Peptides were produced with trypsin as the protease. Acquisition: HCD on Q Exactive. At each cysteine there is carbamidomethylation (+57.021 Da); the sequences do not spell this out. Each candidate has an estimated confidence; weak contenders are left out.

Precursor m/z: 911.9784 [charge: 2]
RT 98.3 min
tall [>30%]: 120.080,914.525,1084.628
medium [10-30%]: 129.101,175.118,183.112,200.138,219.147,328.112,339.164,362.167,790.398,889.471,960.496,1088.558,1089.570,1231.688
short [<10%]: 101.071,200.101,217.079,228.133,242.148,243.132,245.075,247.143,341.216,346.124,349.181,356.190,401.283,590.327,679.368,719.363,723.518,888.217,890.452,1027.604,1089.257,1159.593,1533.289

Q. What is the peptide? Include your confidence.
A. FVDETFGLPTVTDILR
Posterior probability: 0.99
Other candidates: -

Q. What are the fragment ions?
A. 120.080 (imm(F)); 175.118 (y1); 217.079 (int. TD); 219.147 (a2); 245.075 (int. DE); 247.143 (b2); 328.112 (int. DET-H2O); 346.124 (int. DET); 362.167 (b3); 401.283 (y3); 914.525 (y8); 1027.604 (y9); 1084.628 (y10); 1231.688 (y11)

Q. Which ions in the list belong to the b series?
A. b2 and b3.

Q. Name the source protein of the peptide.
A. Transcriptional accessory protein (SCO6743, Q9X7P9), residues 607 to 622.